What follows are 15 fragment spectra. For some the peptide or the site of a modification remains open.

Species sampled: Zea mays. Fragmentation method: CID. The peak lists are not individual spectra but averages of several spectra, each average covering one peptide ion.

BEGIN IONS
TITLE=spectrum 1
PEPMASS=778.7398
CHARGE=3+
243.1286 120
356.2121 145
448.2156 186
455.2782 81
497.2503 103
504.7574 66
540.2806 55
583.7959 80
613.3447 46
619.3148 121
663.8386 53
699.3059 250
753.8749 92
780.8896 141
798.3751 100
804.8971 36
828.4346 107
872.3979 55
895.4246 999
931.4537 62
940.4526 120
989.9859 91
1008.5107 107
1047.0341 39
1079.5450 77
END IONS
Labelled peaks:
- b2, 243.1286
- b3, 356.2121
- y9^2, 448.2156
- b4, 455.2782
- y5, 497.2503
- y10^2, 504.7574
- y11^2, 540.2806
- b6, 613.3447
- y13^2, 619.3148
- y7, 699.3059
- y16^2, 753.8749
- y8, 798.3751
- b8, 828.4346
- y9, 895.4246
- y20-H2O^2, 931.4537
- y20^2, 940.4526
- y21^2, 989.9859
- y10, 1008.5107
- y11, 1079.5450
Plausible peptides:
1. IEIVGTNTPTASAALPVSN(deam)GGHAR (confident, 99%)
PTMs: deamidation on N19 | Order not shown by the fragments: I1-E2, G5-T6, N7-T8, P9-A11, S12-A13, S18-N19, G20-R24

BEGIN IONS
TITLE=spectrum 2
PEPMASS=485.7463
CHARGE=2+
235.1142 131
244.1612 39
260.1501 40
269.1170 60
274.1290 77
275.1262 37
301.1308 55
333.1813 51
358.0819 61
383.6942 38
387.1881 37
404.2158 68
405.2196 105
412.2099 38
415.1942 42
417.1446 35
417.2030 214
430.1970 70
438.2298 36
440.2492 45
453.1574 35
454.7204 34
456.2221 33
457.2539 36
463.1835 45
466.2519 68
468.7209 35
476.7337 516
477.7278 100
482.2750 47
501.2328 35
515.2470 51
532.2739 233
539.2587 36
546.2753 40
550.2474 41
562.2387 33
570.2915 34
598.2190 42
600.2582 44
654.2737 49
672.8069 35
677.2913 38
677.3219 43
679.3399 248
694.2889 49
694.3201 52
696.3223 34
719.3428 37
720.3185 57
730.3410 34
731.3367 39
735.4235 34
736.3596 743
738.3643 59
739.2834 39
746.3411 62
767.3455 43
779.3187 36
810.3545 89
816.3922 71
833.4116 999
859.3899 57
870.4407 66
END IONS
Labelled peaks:
- b2, 235.1142
- b5-H2O^2, 275.1262
- y3, 333.1813
- y4-NH3, 387.1881
- y4, 404.2158
- internal PGFQ, 430.1970
- p-H2O^2, 476.7337
- internal PGFQA, 501.2328
- y5-NH3, 515.2470
- y5, 532.2739
- y6, 679.3399
- y7, 736.3596
- y8, 833.4116
Plausible peptides:
1. HPGFQAGTR (confident, 99%)
PTMs: none | From protein: Protein TAB2 homolog, chloroplastic (TAB2, B4FTR7) | Order not shown by the fragments: G7-R9

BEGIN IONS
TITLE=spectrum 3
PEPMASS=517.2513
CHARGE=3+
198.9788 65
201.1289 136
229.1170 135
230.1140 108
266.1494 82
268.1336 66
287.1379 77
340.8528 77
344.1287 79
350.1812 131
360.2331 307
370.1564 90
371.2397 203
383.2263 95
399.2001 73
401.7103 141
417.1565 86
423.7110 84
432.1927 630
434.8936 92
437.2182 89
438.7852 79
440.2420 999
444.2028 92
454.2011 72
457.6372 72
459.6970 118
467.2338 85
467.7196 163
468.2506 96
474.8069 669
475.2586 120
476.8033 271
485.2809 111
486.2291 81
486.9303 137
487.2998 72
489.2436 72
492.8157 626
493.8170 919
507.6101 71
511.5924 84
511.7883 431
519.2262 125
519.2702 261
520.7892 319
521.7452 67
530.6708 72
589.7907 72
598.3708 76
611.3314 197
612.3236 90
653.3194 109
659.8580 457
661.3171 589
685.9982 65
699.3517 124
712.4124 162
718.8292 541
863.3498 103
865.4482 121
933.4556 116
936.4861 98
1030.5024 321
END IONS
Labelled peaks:
- a2, 201.1289
- b2, 229.1170
- b3-H2O, 268.1336
- y6^2, 350.1812
- y3, 360.2331
- y7^2, 423.7110
- y8^2, 467.2338
- y4, 475.2586
- y5, 612.3236
- y12^2, 661.3171
- y6, 699.3517
- y13^2, 718.8292
- y8, 933.4556
- y9, 1030.5024
Plausible peptides:
1. IDGSFPSFSHDGKR (confident, 99%)
PTMs: none | Order not shown by the fragments: G3-F5, G12-R14

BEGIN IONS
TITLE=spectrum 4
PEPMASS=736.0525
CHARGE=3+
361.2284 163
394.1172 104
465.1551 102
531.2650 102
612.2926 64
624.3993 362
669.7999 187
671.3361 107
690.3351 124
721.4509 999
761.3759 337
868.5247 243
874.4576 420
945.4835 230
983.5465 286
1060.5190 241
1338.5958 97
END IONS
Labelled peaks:
- y7^2, 361.2284
- internal DYD, 394.1172
- internal ADYD, 465.1551
- b11^2, 612.2926
- y6, 624.3993
- b12^2, 669.7999
- b6, 690.3351
- y7, 721.4509
- b7, 761.3759
- y8, 868.5247
- b8, 874.4576
- b9, 945.4835
- y9, 983.5465
- b10, 1060.5190
- b12, 1338.5958
Plausible peptides:
1. KPTAYEALADYDFPPGILPK (fairly confident, 90%)
PTMs: none | Order not shown by the fragments: K1-E6, P15-K20

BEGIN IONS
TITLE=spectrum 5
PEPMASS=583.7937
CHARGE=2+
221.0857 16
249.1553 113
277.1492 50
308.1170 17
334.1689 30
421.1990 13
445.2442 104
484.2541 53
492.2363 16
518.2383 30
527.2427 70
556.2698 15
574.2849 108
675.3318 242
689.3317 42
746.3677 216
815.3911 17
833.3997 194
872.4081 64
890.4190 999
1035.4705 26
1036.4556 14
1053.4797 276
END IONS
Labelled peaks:
- internal YG, 221.0857
- a2, 249.1553
- b2, 277.1492
- internal YGS, 308.1170
- b3, 334.1689
- b4, 421.1990
- y4, 445.2442
- b5, 492.2363
- y10-H2O^2, 518.2383
- y10^2, 527.2427
- y5-H2O, 556.2698
- y5, 574.2849
- y6, 675.3318
- y7, 746.3677
- y8-H2O, 815.3911
- y8, 833.3997
- y9-H2O, 872.4081
- y9, 890.4190
- y10-H2O, 1035.4705
- y10-NH3, 1036.4556
- y10, 1053.4797
Plausible peptides:
1. IYGSATEGVNR (confident, 99%)
PTMs: none | Order not shown by the fragments: G8-R11

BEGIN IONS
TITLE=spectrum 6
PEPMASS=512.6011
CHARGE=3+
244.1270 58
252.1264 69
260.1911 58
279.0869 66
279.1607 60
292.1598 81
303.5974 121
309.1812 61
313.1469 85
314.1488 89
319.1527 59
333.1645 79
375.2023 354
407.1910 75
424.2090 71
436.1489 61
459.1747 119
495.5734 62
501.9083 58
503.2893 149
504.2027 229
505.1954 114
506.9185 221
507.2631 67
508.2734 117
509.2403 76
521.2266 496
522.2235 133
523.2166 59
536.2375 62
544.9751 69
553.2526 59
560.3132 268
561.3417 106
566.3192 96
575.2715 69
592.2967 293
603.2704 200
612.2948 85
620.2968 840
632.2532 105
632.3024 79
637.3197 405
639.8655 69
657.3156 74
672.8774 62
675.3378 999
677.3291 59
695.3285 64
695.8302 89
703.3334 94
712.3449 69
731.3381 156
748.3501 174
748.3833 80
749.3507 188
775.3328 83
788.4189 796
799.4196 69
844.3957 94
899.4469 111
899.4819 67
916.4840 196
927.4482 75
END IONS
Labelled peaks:
- b2, 292.1598
- y3, 375.2023
- b3, 407.1910
- y4, 503.2893
- b4-NH3, 504.2027
- p-NH3^3, 506.9185
- y9^2, 508.2734
- b4, 521.2266
- b4 M+1, 522.2235
- y5, 560.3132
- a5, 592.2967
- b5-NH3, 603.2704
- b5, 620.2968
- y6-H2O, 657.3156
- y6, 675.3378
- b12^2, 695.3285
- y12-NH3^2, 695.8302
- b6-NH3, 731.3381
- b6, 748.3501
- y7, 788.4189
- b7-NH3, 844.3957
- y8-NH3, 899.4469
- y8, 916.4840
Plausible peptides:
1. KYDNVQLDGKPMK (confident, 99%)
PTMs: none | Order not shown by the fragments: K1-Y2, P11-M12

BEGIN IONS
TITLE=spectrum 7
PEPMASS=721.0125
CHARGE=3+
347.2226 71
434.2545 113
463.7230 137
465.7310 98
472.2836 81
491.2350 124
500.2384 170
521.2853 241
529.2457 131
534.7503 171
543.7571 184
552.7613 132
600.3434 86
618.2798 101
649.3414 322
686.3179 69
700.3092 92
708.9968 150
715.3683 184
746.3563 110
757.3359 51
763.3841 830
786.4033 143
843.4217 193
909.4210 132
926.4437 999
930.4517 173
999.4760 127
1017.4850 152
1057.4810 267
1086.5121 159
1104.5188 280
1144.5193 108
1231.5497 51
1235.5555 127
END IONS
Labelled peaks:
- y3, 347.2226
- y4, 434.2545
- y8^2, 463.7230
- b9^2, 465.7310
- b4, 472.2836
- b10-H2O^2, 500.2384
- y5, 521.2853
- y9^2, 529.2457
- b11-H2O^2, 543.7571
- b11^2, 552.7613
- b5, 600.3434
- b12^2, 618.2798
- y6, 649.3414
- b6, 715.3683
- y7-NH3, 746.3563
- y7, 763.3841
- b7, 786.4033
- b8, 843.4217
- y8-NH3, 909.4210
- y8, 926.4437
- b9, 930.4517
- b10-H2O, 999.4760
- b10, 1017.4850
- y9, 1057.4810
- b11-H2O, 1086.5121
- b11, 1104.5188
- y10, 1144.5193
- y11, 1231.5497
- b12, 1235.5555
Plausible peptides:
1. KPVFQDAGSSSMYNQSSSLK (confident, 99%)
PTMs: none | Order not shown by the fragments: K1-F4, S18-K20

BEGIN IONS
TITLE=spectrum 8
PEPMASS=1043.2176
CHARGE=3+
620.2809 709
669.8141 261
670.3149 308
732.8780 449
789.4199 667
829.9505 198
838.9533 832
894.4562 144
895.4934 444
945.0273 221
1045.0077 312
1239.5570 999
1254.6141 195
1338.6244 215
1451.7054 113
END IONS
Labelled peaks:
- y11^2, 620.2809
- y12^2, 669.8141
- y12^2 M+1, 670.3149
- b15^2, 732.8780
- b16^2, 789.4199
- b17-H2O^2, 829.9505
- b17^2, 838.9533
- b9, 894.4562
- b18^2, 895.4934
- b19^2, 945.0273
- y11, 1239.5570
- b13, 1254.6141
- y12, 1338.6244
- y13, 1451.7054
Plausible peptides:
1. ILSGTHEGVTTGTPILVIVPNTDQIGSDHR (tentative, 60%)

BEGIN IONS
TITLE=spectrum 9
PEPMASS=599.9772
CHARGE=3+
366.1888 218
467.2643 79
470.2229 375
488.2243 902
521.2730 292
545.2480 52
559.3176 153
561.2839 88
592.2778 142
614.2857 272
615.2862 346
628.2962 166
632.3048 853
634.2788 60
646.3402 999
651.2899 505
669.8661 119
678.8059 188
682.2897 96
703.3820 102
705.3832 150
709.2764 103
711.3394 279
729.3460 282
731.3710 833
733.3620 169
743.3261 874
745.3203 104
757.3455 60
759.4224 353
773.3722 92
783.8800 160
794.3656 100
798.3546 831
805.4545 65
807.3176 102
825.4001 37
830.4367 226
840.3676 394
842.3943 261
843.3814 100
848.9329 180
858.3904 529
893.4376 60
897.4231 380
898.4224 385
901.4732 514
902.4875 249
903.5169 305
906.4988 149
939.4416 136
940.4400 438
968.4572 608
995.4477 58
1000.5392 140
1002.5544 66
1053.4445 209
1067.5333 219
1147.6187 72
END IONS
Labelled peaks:
- b7^2, 366.1888
- y4-H2O, 470.2229
- y4, 488.2243
- b6-H2O, 614.2857
- b6-NH3, 615.2862
- b6, 632.3048
- y5, 651.2899
- a7, 703.3820
- b7, 731.3710
- y13^2, 733.3620
- y6, 798.3546
- b8, 830.4367
- y7, 897.4231
- y7 M+1, 898.4224
- b9, 901.4732
- b9 M+1, 902.4875
- y8, 968.4572
- b10, 1000.5392
- y9, 1067.5333
- b11, 1147.6187
Plausible peptides:
1. KFGGNQVVAVFYPEDK (confident, 99%)
PTMs: none | Order not shown by the fragments: K1-G3, G4-Q6, P13-K16

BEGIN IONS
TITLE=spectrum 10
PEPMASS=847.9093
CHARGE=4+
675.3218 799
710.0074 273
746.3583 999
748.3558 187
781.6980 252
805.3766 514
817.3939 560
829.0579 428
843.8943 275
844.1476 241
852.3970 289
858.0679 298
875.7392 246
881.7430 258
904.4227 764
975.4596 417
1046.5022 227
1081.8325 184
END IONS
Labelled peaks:
- y6, 675.3218
- y7, 746.3583
- b21^3, 781.6980
- b22^3, 805.3766
- y8, 817.3939
- b23^3, 829.0579
- b24^3, 858.0679
- b25^3, 881.7430
- y9, 904.4227
- y10, 975.4596
- y11, 1046.5022
Plausible peptides:
1. LEPHLEVQHPAHSQHSEVASEAASAAGNDELK (tentative, 60%)

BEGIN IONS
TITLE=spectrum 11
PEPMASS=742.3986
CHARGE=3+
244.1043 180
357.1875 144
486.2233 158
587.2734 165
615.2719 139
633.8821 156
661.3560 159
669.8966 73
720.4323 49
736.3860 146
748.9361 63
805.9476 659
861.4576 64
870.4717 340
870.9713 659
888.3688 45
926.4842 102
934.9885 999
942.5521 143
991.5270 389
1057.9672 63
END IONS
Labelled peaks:
- b2, 244.1043
- b3, 357.1875
- b4, 486.2233
- a5, 587.2734
- b5, 615.2719
- y13^2, 633.8821
- y20^3, 661.3560
- p-H2O^3, 736.3860
- y17^2, 805.9476
- y18-H2O^2, 861.4576
- y18^2, 870.4717
- y18^2 M+1, 870.9713
- b8, 888.3688
- y19-NH3^2, 926.4842
- y19^2, 934.9885
- y10, 942.5521
- y20^2, 991.5270
Plausible peptides:
1. GWIEEN(deam)GTAPVKPGTGLTVAVK (fairly confident, 90%)
PTMs: deamidation on N6 | Order not shown by the fragments: G1-W2, N6-T8, P10-K12, P13-K22

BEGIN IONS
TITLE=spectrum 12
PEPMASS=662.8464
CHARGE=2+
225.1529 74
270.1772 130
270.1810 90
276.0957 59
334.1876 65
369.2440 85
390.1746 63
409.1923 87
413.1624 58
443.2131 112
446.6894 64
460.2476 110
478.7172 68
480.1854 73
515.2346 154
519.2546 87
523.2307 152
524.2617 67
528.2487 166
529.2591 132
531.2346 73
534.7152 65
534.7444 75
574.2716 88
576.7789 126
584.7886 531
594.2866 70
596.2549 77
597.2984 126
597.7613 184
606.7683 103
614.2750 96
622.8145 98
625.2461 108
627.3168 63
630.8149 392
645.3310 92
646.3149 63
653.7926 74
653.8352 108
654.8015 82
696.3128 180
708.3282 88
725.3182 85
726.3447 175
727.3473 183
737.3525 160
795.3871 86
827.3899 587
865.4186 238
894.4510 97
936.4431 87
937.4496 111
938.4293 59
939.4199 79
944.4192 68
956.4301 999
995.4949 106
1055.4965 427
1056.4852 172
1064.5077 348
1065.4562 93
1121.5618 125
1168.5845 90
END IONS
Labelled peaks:
- b3, 270.1810
- b4, 369.2440
- y4-NH3, 443.2131
- y4, 460.2476
- y8^2, 478.7172
- y9-H2O^2, 519.2546
- y9^2, 528.2487
- y10^2, 584.7886
- y5, 597.2984
- p-H2O^2, 653.8352
- y6-H2O, 708.3282
- y6, 726.3447
- y7, 827.3899
- b8, 865.4186
- y8-H2O, 938.4293
- y8-NH3, 939.4199
- y8, 956.4301
- y9, 1055.4965
- y9 M+1, 1056.4852
- b10, 1121.5618
- y10, 1168.5845
Plausible peptides:
1. GVLVETEHQQGK (confident, 99%)
PTMs: none | Order not shown by the fragments: G1-V2, G11-K12

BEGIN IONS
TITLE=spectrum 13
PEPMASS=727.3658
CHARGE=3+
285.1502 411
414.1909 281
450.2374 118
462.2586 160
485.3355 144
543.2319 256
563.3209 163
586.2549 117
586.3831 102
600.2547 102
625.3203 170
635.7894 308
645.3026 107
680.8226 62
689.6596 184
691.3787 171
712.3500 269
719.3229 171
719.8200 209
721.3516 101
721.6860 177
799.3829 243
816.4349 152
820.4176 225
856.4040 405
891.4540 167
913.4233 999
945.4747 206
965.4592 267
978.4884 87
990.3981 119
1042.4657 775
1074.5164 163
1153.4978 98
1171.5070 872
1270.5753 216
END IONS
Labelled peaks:
- b4, 450.2374
- y4, 485.3355
- b5, 563.3209
- y5, 586.3831
- y11^2, 645.3026
- y12^2, 680.8226
- y18^3, 689.6596
- b6, 691.3787
- p-H2O^3, 721.3516
- p-NH3^3, 721.6860
- y7, 816.4349
- b7, 820.4176
- b8, 891.4540
- y8, 945.4747
- y17^2, 965.4592
- b9, 978.4884
- y9, 1074.5164
Plausible peptides:
1. IHAQIQEASQEEDDTPLKK (confident, 99%)
PTMs: none | Order not shown by the fragments: A3-Q4, P16-K19

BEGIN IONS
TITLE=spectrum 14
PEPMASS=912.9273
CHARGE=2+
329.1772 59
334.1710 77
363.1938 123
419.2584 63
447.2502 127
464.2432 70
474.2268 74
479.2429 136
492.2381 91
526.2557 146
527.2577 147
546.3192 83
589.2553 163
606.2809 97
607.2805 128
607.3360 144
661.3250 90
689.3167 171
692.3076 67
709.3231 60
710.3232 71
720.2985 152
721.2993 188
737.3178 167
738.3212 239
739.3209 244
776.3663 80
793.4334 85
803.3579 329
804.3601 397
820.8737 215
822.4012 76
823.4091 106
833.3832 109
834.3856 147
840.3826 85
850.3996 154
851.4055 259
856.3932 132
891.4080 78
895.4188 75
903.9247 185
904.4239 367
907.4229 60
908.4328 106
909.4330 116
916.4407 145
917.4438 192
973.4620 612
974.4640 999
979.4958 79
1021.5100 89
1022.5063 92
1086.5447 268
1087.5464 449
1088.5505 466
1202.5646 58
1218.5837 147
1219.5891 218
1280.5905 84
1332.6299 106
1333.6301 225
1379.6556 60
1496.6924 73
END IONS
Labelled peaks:
- b4, 329.1772
- y3, 363.1938
- b5-H2O, 474.2268
- b5, 492.2381
- y4, 526.2557
- b6-H2O, 589.2553
- b6, 607.2805
- y5, 689.3167
- a7, 710.3232
- b7-H2O, 720.2985
- b7-NH3, 721.2993
- b7, 738.3212
- y6, 804.3601
- y14^2, 820.8737
- a8, 823.4091
- b8-H2O, 833.3832
- b8-NH3, 834.3856
- b8, 851.4055
- y15^2, 856.3932
- b9-NH3, 891.4080
- p-H2O^2, 903.9247
- p-NH3^2, 904.4239
- b9, 908.4328
- b9 M+1, 909.4330
- y7, 917.4438
- y8, 974.4640
- b10, 1021.5100
- b10 M+1, 1022.5063
- y9, 1087.5464
- y9 M+1, 1088.5505
- y10, 1218.5837
- y10 M+1, 1219.5891
- y11, 1333.6301
- y12, 1496.6924
Plausible peptides:
1. LAGSYN(deam)MLGLN(deam)YYTSR (confident, 99%)
PTMs: deamidation on N6 and deamidation on N11 | From protein: 4-hydroxy-7-methoxy-3-oxo-3,4-dihydro-2H-1,4-benzoxazin-2-yl glucoside beta-D-glucosidase 1, chloroplastic (GLU1, P49235) | Order not shown by the fragments: G3-S4, T14-R16

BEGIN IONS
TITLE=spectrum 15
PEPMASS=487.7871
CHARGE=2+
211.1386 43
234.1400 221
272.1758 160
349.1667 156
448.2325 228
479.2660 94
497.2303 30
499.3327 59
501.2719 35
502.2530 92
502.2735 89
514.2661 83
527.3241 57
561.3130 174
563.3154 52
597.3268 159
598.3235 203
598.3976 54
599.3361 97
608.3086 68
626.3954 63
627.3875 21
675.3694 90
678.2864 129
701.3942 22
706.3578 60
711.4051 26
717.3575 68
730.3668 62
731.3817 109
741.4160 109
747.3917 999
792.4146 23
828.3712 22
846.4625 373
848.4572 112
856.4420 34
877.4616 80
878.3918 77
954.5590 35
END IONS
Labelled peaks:
- b2-NH3, 211.1386
- y2, 234.1400
- y3, 349.1667
- y4, 448.2325
- p-NH3^2, 479.2660
- a4, 499.3327
- b4, 527.3241
- y5, 561.3130
- a5, 598.3976
- b5, 626.3954
- y6-NH3, 730.3668
- b6, 741.4160
- y6, 747.3917
- y7, 846.4625
Plausible peptides:
1. KVWLVDSK (confident, 99%)
PTMs: none | From protein: NADP-dependent malic enzyme, chloroplastic (MOD1, P16243) | Order not shown by the fragments: S7-K8